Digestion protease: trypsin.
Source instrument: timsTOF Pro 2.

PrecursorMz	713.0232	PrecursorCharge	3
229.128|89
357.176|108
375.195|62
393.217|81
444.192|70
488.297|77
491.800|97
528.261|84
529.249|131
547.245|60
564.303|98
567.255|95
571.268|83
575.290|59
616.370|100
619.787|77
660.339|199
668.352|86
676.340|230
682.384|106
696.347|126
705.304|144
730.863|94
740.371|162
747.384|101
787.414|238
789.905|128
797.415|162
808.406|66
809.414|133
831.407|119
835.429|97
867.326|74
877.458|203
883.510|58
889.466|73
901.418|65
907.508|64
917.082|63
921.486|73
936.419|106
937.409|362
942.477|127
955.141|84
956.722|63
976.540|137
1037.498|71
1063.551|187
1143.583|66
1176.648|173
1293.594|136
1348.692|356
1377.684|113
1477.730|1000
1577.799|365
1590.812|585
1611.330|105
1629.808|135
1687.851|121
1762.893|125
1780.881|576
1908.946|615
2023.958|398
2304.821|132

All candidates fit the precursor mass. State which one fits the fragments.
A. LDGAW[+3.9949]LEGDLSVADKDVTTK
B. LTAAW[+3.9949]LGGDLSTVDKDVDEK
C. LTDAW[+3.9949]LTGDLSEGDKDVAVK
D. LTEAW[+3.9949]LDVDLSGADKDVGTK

Selected: A, LDGAW[+3.9949]LEGDLSVADKDVTTK. Matching b and y ions: 13 for A, 4 for B, 1 for C and 1 for D.

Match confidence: 0.90
Fragment assignments: 357.176 is b4, 529.249 is b5-H2O, 547.245 is b5, 660.339 is b6, 730.863 is y14-NH3++, 787.414 is y15-NH3++, 877.458 is y8, 976.540 is y9, 1063.551 is y10, 1176.648 is y11, 1348.692 is y13, 1477.730 is y14, 1590.812 is y15, 1762.893 is y16-H2O, 1780.881 is y16, 1908.946 is y18, 2023.958 is y19